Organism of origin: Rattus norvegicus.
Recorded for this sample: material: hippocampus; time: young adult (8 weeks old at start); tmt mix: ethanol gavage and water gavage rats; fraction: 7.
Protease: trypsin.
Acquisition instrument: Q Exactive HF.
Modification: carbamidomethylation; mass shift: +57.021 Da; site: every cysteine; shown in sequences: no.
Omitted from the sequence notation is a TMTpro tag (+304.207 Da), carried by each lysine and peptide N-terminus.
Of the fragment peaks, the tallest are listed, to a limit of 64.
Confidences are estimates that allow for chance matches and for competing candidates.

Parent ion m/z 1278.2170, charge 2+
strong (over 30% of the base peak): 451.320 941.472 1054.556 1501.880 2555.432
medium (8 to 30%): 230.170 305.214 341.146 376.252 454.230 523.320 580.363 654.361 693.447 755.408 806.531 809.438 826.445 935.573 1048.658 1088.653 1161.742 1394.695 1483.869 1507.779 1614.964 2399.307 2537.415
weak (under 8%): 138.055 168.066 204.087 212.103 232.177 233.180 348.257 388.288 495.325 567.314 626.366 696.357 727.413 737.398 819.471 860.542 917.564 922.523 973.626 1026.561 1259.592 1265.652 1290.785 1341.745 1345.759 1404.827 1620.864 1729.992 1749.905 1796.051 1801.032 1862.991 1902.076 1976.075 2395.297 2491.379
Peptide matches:
  AFMTADLPNELIELLEK | 99%
Modified residues: only the fixed ones
Calculated mass: 2554.4214 Da
Matched intensity: 87%
Bonds covered: 16 of 16
From protein: Clathrin heavy chain 1 (Cltc, P11442)
Location: 994-1010
Organism: Rattus norvegicus
Precursor neutral mass: 2554.419 Da
Stretches of unproven order: none
Identified fragments:
212.103	int(PN)
305.214	cleaved tag
341.146	int(PNE)
348.257	a1
376.252	b1
451.320	y1
454.230	int(LPNE)
495.325	a2
523.320	b2
567.314	int(PNELI)
580.363	y2
626.366	a3
654.361	b3
693.447	y3
696.357	int(PNELIE)
727.413	a4
737.398	b4-H2O
755.408	b4
806.531	y4
826.445	b5
917.564	y5-H2O
935.573	y5
941.472	b6
1026.561	a7
1048.658	y6
1054.556	b7
1161.742	y7
1265.652	b9
1290.785	y8
1394.695	b10
1404.827	y9
1483.869	y10-H2O
1501.880	y10
1507.779	b11
1614.964	y11
1620.864	b12
1729.992	y12
1749.905	b13
1801.032	y13
1862.991	b14
1902.076	y14
1976.075	b15
2555.432	p